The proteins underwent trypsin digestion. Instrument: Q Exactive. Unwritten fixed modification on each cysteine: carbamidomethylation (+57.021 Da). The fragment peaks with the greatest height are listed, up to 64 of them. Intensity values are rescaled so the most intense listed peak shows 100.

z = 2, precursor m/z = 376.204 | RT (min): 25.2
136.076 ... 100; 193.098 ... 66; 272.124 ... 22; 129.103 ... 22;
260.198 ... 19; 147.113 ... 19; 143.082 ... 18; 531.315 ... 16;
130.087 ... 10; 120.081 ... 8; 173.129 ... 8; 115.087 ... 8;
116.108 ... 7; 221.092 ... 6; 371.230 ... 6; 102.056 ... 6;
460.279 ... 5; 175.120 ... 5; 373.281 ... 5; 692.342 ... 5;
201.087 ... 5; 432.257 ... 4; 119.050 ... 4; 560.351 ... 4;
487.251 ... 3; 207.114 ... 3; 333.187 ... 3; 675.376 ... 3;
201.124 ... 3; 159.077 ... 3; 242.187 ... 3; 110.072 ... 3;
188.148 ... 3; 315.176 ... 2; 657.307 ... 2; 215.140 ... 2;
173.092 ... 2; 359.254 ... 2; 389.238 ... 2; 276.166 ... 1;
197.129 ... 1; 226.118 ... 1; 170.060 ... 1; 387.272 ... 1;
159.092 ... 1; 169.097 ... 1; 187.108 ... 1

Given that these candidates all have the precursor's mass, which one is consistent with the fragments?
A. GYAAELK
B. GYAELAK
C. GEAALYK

A, i.e. GYAAELK. Ion types: b and y; matched: 6 for A, 4 for B and 1 for C.

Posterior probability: 0.99
Ion assignments:
- 136.076: imm(Y)
- 193.098: a2
- 272.124: internal AAE
- 129.103: y1-H2O
- 260.198: y2
- 147.113: y1
- 143.082: internal AA
- 531.315: y5
- 130.087: y1-NH3
- 115.087: internal AA-CO
- 221.092: b2
- 371.230: y3-H2O
- 102.056: imm(E)
- 460.279: y4
- 201.087: internal AE
- 242.187: y2-H2O
- 173.092: internal AE-CO
- 389.238: y3
Another precursor seems to contribute: VDAYDKVTGR (3+, m/z 375.20): y1 175.120, y3 333.187, y4 432.257, y5 560.351, y6 675.376